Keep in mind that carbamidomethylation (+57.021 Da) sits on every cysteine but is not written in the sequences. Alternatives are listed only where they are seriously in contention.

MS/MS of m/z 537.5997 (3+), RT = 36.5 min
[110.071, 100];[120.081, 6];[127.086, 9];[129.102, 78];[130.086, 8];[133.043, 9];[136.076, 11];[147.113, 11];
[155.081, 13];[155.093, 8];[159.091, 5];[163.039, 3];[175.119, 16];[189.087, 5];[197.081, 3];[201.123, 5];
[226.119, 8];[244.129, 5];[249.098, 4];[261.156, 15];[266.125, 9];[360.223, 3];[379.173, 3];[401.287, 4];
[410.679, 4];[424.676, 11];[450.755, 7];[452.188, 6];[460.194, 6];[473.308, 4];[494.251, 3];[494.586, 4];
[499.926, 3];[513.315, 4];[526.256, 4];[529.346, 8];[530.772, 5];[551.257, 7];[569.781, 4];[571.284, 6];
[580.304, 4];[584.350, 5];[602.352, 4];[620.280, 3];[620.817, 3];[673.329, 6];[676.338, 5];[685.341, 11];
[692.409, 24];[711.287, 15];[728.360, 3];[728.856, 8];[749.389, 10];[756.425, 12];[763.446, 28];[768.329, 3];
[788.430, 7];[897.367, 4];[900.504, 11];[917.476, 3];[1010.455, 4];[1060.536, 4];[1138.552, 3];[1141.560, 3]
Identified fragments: 110.071: imm H, 133.043: imm C(cam), 136.076: imm Y, 175.119: y1, 249.098: b2-NH3, 266.125: b2, 401.287: y3, 424.676: b7++, 450.755: y7++, 452.188: b4, 460.194: b8++, 529.346: y4, 530.772: y8++, 551.257: b5, 580.304: y9++, 692.409: y5, 711.287: b6, 728.360: y12-H2O++, 728.856: y12-NH3++, 763.446: y6, 900.504: y7, 1060.536: y8
Top candidate: HQADVCHAYQILR
Est. probability: 99%
Precursor mass error: -0.7 ppm
Matched intensity: 49%
Neutral mass: 1609.777 Da
Residues the ladder does not order: H1-Q2, A3-D4
Likely co-fragmented peptide: IKEVSHEWELVNK, 3+, precursor 537.62. Ions: 147.113: y1, 261.156: y2, 360.223: y3, 473.308: y4, 602.352: y5, 788.430: y6, 917.476: y7, 1138.552: b9, 1141.560: y9

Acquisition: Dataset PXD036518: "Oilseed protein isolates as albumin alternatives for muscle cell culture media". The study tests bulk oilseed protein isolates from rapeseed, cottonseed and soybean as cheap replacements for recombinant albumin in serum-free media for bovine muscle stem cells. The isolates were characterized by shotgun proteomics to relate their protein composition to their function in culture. Recorded for this sample: organism: Brassica napus; material: rapeseed protein isolate; extract: alkaline extraction, acid precipitation, soluble at pH 7.2, ultrafiltration 3 kDa. Protease for the digest: trypsin. Precursors were fragmented using HCD; instrument: Orbitrap Exploris 480.